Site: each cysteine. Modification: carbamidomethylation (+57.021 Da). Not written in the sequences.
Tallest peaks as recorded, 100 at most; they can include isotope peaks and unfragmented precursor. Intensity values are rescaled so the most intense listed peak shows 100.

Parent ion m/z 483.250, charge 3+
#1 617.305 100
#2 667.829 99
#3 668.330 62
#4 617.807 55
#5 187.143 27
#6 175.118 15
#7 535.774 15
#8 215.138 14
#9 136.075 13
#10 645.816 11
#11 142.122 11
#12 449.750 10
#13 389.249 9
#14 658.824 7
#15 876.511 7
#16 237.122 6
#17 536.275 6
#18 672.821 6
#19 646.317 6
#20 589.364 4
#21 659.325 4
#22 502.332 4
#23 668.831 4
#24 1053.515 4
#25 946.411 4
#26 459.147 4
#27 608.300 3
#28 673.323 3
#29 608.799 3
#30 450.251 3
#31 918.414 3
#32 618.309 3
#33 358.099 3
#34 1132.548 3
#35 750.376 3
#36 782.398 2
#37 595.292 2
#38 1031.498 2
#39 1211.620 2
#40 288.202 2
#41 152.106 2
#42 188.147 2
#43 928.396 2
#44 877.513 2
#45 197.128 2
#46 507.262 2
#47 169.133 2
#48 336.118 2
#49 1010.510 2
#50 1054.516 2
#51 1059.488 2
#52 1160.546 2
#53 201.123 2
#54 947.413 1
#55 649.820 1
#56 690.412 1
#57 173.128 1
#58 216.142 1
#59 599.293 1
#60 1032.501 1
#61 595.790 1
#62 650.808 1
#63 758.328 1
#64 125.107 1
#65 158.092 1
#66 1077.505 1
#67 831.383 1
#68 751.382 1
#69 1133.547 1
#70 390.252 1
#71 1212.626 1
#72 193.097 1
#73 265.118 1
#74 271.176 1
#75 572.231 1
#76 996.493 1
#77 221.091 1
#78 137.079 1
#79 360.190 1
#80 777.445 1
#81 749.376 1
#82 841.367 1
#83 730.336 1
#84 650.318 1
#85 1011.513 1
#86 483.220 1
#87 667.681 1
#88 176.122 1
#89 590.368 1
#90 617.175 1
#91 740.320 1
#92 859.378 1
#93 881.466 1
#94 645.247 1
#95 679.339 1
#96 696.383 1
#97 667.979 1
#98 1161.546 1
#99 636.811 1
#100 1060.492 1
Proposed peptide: ITYGDVSTSITLR plus a sodium ion in place of a proton (+21.982 Da), site not determined (probable, 90%)
Protein: Uncharacterized protein (NVIE_016740, A0A060HS03)
Assigned peaks: y11(2+) 617.305, y12(2+) 667.829, y12(2+) 13C 668.330, y11(2+) 13C 617.807, a2 187.143, y1 175.118, y10(2+) 535.774, b2 215.138, immonium Y 136.075, y3 389.249, y12-18(2+) 658.824, y8 876.511, internal-TY-28 237.122, y10(2+) 13C 536.275, y5 589.364, y12-18(2+) 13C 659.325, y4 502.332, y12(2+) 13C2 668.831, y10-17 1053.515, b9 946.411, internal-TYGD[Cation:Na] 459.147, y11-18(2+) 608.300, y11-18(2+) 13C 608.799, a9 918.414, y11(2+) 13C2 618.309, internal-YGD[Cation:Na] 358.099, a11 1132.548, a10 1031.498, y2 288.202, a2 13C 188.147, b9-18 928.396, y8 13C 877.513, b2-18 197.128, y9(2+) 507.262, y10-17 13C 1054.516, b10 1059.488, b11 1160.546, internal-SI 201.123, b9 13C 947.413, y6 690.412, internal-SI-28 173.128, b2 13C 216.142, a10 13C 1032.501, b7 758.328, y1-17 158.092, a8 831.383, a11 13C 1133.547, y3 13C 390.252, internal-YG-28 193.097, internal-TY 265.118, y2-17 271.176, b5 572.231, y9-17 996.493, internal-YG 221.091, immonium Y 13C 137.079, b3-18 360.190, y7 777.445, b8-18 841.367, a7 730.336, y1 13C 176.122, y5 13C 590.368, b7-18 740.320, b8 859.378, b11 13C 1161.546, b10 13C 1060.492

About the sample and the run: Taxon: Nitrososphaera viennensis EN76. Sample conditions: strain: EN76; material: membrane protein complex (ammonia monooxygenase band); treatment: DSSO cross-linking; medium: freshwater medium with ammonium chloride and pyruvate, continuous culture; extract: DDM membrane extract, BN-PAGE band 7. The proteins underwent trypsin digestion. Instrument used: Q Exactive HF. Fragmentation used: HCD.